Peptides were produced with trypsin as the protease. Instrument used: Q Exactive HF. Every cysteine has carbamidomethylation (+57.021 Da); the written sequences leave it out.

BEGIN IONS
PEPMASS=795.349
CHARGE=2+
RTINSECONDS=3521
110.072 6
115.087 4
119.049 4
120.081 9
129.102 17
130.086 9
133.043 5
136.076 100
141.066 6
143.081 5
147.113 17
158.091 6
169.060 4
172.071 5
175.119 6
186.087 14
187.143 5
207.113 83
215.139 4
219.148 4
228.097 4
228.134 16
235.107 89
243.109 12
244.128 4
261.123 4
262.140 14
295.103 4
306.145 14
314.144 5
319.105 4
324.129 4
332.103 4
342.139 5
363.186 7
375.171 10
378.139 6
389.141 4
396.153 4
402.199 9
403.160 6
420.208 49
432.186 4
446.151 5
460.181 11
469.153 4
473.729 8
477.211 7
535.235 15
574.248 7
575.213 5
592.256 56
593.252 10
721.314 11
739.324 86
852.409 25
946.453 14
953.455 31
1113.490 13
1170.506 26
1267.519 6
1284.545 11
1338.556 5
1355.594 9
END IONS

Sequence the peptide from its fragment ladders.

Since the precursor at m/z 795.349 has charge 2+, its neutral mass is 1588.683 Da.

y ions, from the C-terminus, starting at water plus a proton (19.018):
y1 147.113: +128.095 = K
y2 262.140: +115.027 = D
y3 363.186: +101.046 = T
y4 420.208: +57.022 = G
y5 535.235: +115.027 = D
y6 592.256: +57.021 = G
y7 739.324: +147.068 = F
y8 852.409: +113.085 = L/I
y9 953.455: +101.046 = T
y10 1113.490: +160.035 = C(+57.02)
y12 1284.545: +171.055 = a mass that would fit G + N
y13 1355.594: +71.049 = A
How far from the last y ion to MH+? 234.10 = a mass that would fit A + Y, or F + S, or H + P

Stepping through the b ions from the N-terminus, beginning from a proton (1.007):
b2 235.107: +234.100 = a mass that would fit A + Y, or F + S, or H + P
b3 306.145: +71.038 = A
b5 477.211: +171.066 = a mass that would fit G + N

Reading, N- to C-terminus: [234.100]A[171.066]CTLFGDGTDK (unresolved stretches are given as masses). Read L as L or I.

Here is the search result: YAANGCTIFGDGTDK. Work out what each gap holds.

234.100 = YA (calculated 234.100)
171.066 = NG (calculated 171.064)
Peptide mass: 1588.683 Da (calculated).

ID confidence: 99%
Labelled peaks:
- imm(Y), 136.076
- b2, 235.107
- y7, 739.324
- a2, 207.113
- y6, 592.256
- y4, 420.208
- y9, 953.455
- y8, 852.409
- y1, 147.113
- y1-H2O, 129.102
- y5, 535.235
- b3, 306.145
- int(AN), 186.087
- y2, 262.140
- y10, 1113.490
- int(ANG), 243.109
- y12, 1284.545
- y7-H2O, 721.314
- b5-NH3, 460.181
- int(CTI), 375.171
- imm(F), 120.081
- y1-NH3, 130.086
- y13, 1355.594
- y4-H2O, 402.199
- y3, 363.186
- b5, 477.211
- y6-H2O, 574.248
- int(AN-CO), 158.091
- b4-NH3, 403.160
- y12-NH3, 1267.519
- imm(C(cam)), 133.043
- int(TI-CO), 187.143
- int(AANG), 314.144
- int(AA), 143.081
- int(NG), 172.071
- y13-NH3, 1338.556
- y2-H2O, 244.128
- int(NGC), 332.103
- int(AA-CO), 115.087
- int(GCT), 319.105
- int(TI), 215.139